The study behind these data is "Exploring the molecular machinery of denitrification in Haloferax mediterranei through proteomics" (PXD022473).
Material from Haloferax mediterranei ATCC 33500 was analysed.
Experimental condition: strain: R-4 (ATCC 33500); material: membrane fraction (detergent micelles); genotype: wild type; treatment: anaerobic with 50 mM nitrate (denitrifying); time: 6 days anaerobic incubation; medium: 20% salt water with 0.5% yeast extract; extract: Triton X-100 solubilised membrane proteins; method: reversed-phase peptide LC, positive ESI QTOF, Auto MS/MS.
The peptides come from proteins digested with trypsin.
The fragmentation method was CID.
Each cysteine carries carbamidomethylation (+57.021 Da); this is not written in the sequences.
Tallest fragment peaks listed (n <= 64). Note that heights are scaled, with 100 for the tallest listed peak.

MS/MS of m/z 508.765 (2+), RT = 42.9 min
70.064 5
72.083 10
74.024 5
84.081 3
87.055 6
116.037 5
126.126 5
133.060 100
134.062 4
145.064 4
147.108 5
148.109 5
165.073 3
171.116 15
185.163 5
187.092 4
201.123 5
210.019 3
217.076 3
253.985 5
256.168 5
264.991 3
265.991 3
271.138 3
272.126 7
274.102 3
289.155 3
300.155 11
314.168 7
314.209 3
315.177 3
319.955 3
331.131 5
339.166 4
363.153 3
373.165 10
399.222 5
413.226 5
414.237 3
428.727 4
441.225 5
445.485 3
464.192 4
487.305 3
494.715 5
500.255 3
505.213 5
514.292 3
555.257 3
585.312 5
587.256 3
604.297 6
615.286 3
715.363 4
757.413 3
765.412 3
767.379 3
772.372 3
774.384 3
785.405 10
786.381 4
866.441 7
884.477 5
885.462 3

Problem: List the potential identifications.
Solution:
#1 VAEIVTDGVN	almost certain

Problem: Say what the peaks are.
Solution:
133.060  y1
289.155  y3
604.297  y6
171.116  b2
300.155  b3
785.405  b8
884.477  b9
116.037  y1-NH3
272.126  y3-NH3
587.256  y6-NH3
767.379  b8-H2O
757.413  a8
500.255  parent-NH3++
201.123  internal-VT
274.102  internal-TDG
314.209  internal-IVT
72.083  immonium V
87.055  immonium N
134.062  y1 13C

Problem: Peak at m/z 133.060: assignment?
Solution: m/z: 133.060 | Ion: y1 | Description: the last residue (N), charge 1+